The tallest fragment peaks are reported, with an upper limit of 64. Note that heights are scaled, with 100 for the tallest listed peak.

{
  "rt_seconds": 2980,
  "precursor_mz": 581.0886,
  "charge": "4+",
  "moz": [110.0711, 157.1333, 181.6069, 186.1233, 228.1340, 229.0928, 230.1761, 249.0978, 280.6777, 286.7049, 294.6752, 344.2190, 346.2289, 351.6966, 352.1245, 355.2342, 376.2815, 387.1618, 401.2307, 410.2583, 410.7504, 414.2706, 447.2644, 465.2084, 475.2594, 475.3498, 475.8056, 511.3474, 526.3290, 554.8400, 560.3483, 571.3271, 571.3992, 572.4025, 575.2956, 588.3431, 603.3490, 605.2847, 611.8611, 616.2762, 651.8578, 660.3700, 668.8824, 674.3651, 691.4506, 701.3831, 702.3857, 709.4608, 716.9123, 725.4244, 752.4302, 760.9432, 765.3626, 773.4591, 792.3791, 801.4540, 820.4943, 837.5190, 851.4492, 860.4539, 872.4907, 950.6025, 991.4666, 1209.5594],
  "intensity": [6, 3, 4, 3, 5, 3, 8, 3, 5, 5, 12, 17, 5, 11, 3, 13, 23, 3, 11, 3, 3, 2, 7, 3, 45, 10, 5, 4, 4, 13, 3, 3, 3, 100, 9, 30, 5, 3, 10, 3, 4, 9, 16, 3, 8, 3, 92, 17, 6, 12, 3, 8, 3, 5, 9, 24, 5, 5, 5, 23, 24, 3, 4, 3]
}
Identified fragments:
376.2815 y1
475.3498 y2
572.4025 y3
286.7049 y3^2
709.4608 y4
355.2342 y4^2
837.5190 y5
950.6025 y6
475.8056 y6^2
526.3290 y7^2
554.8400 y8^2
611.8611 y9^2
668.8824 y10^2
725.4244 y11^2
760.9432 y12^2
344.2190 b1
475.2594 b2
588.3431 b3
702.3857 b4
801.4540 b5
872.4907 b6
691.4506 y4-18
820.4943 y5-17
410.7504 y5-17^2
603.3490 y9-17^2
660.3700 y10-17^2
716.9123 y11-17^2
752.4302 y12-17^2
447.2644 a2
560.3483 a3
773.4591 a5
228.1340 int(IN)
229.0928 int(NN)
387.1618 int(NNGT)
110.0711 imm(H)
Top candidate: [TMT6plex]-NMINVALNNGTLQHPVK[TMT6plex] [99%]
Elemental formula: C96[13C]8H175N27[15N]2O28S; Theoretical neutral mass: 2320.3091 Da; Error: +7.0 ppm; Bonds covered: 16 of 16; Source protein: Small ribosomal subunit protein uS5 (rpsE, P0A7W3); Taxon: Escherichia coli; Residues whose order the peaks leave open: none

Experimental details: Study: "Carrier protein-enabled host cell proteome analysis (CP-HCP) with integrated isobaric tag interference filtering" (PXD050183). Material from Escherichia coli was analysed. Conditions of this sample: strain: DH5-alpha; material: cell lysate digest; medium: LB broth. Protease used: trypsin. How were the spectra acquired? On Orbitrap Fusion, using HCD.